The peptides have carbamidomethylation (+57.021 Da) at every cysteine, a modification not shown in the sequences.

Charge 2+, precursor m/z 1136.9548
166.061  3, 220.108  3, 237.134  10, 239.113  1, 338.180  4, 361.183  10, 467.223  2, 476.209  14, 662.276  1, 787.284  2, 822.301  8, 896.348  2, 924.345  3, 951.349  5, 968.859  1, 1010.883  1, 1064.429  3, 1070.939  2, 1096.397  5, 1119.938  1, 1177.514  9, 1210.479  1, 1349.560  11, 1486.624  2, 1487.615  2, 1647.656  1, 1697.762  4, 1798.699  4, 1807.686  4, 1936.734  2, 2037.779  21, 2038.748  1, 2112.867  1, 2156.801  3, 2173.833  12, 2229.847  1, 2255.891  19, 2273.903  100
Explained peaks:
  361.18 y3 +RAD
  476.21 y4 +D
  662.28 y6 +AD
  822.30 y7 +C
  951.35 y8 +E
  1064.43 y9 +L
  1177.51 y10 +L
  1349.56 y12 +GD
  1486.62 y13 +H
  2173.83 y18
  237.13 b2 +VH
  338.18 b3 +T
  467.22 b4 +E
  787.28 b6 +CC
  924.35 b7 +H
  1096.40 b9 +GD
  2156.80 y18-NH3
  896.35 a7
  1487.62 y13 isotope
Plausible peptides: {"VHTECCHGDLLECADDRAD": 0.99}
Modified residues: only the fixed ones; Calculated mass: 2271.8943 Da; Precursor mass error: +0.3 ppm; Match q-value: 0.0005; Protein: Albumin (ALB, P02768); Position in protein: 265-283; Protein's organism: Homo sapiens; Order taken from the database: G8-D9, A14-D15, R17-D19

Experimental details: Sample source (organism): Homo sapiens. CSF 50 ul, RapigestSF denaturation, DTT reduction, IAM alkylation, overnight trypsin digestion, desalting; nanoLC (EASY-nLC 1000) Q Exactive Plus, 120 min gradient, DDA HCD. Digestion enzyme: trypsin. These are deconvoluted peaks, so an ion of higher charge, the precursor included, can appear at its 1+ m/z.